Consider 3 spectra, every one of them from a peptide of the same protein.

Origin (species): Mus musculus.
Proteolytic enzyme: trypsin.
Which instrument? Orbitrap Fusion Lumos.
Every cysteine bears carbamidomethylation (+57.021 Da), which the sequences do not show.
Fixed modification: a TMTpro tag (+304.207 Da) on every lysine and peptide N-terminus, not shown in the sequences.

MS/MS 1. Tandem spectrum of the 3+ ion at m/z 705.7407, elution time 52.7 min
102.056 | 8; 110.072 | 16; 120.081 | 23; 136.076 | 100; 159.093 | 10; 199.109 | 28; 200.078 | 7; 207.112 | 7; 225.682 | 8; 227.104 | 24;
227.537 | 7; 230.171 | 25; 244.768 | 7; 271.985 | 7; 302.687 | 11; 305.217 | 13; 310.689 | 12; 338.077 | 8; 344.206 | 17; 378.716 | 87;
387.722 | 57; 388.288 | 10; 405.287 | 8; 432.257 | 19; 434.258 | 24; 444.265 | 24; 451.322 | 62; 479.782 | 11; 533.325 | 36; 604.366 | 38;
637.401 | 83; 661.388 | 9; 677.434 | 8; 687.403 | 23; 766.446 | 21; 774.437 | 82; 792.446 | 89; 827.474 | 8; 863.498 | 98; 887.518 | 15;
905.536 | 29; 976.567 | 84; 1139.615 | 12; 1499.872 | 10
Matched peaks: 136.076 = immonium Y, 863.498 = y4, 792.446 = b5, 976.567 = b7, 637.401 = y2, 774.437 = b5-H2O, 451.322 = y1, 604.366 = b3, 533.325 = b2, 905.536 = b6, 199.109 = int PE-CO, 434.258 = b1, 227.104 = int PE, 687.403 = b4-H2O, 766.446 = y3, 432.257 = y4++, 887.518 = b6-H2O, 305.217 = cleaved tag, 310.689 = y2-NH3++, 159.093 = immonium W, 102.056 = immonium E
Peptide candidates:
- EVATSLAYLPEWK [0.99]

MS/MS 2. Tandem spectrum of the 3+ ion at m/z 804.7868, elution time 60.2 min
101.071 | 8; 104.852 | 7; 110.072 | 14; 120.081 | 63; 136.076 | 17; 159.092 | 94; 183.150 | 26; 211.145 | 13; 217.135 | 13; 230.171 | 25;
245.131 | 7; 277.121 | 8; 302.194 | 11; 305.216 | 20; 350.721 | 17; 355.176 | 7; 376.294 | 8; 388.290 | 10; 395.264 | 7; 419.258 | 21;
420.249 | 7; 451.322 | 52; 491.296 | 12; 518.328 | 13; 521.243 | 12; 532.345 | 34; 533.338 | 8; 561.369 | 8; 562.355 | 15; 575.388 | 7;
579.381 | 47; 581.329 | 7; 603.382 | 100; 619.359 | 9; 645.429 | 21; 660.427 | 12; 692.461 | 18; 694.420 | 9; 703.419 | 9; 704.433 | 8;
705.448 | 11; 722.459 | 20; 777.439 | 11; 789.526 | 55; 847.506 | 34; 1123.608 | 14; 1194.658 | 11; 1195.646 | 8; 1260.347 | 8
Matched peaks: 603.382 = b3, 159.092 = immonium W, 120.081 = immonium F, 789.526 = y4, 451.322 = y1, 579.381 = y2, 847.506 = b5, 532.345 = b2, 183.150 = int PI-CO, 419.258 = b1, 305.216 = cleaved tag, 692.461 = y3, 562.355 = y2-NH3, 1123.608 = b7, 211.145 = int PI, 217.135 = int PF-CO, 521.243 = int PFFE, 1194.658 = b8, 277.121 = int FE, 561.369 = y2-H2O, 101.071 = immonium Q, 395.264 = y4++, 575.388 = a3, 245.131 = int PF
Peptide candidates:
- NLAPFFEAWGWPIQK [0.99]

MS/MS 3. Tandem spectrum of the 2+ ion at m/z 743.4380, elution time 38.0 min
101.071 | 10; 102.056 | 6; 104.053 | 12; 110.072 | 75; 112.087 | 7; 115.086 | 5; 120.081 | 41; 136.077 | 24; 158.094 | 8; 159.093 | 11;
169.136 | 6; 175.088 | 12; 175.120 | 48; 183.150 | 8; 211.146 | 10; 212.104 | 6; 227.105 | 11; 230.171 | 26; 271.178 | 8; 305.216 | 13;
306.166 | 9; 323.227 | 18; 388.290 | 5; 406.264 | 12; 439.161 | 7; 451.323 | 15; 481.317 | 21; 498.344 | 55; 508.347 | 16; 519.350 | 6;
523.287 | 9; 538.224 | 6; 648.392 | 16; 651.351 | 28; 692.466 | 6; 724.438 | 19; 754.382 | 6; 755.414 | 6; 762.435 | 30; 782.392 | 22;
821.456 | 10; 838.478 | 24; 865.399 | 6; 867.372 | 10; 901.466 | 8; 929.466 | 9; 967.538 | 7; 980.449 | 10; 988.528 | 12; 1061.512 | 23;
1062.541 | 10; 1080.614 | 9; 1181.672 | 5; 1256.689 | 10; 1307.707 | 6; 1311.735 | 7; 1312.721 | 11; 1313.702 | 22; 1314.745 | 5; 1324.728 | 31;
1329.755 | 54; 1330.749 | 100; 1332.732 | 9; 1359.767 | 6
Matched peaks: 498.344 = y4, 175.120 = y1, 762.435 = b4, 838.478 = y7, 481.317 = y4-NH3, 724.438 = y6, 648.392 = b3, 305.216 = cleaved tag, 406.264 = b1, 988.528 = b6, 821.456 = y7-NH3, 1080.614 = y9, 158.094 = y1-NH3, 271.178 = y2-NH3, 1311.735 = b9, 967.538 = y8, 112.087 = immonium R-NH3, 519.350 = b2, 102.056 = immonium E
Peptide candidates:
- TLENPEPLLR [0.99]

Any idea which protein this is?
TRPM8 channel-associated factor 1 (Tcaf1, Q8BNE1).

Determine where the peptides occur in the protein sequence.
TLENPEPLLR (680-689), NLAPFFEAWGWPIQK (883-897), EVATSLAYLPEWK (898-910).

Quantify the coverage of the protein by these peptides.
In residues: 38 of 924, or 4%.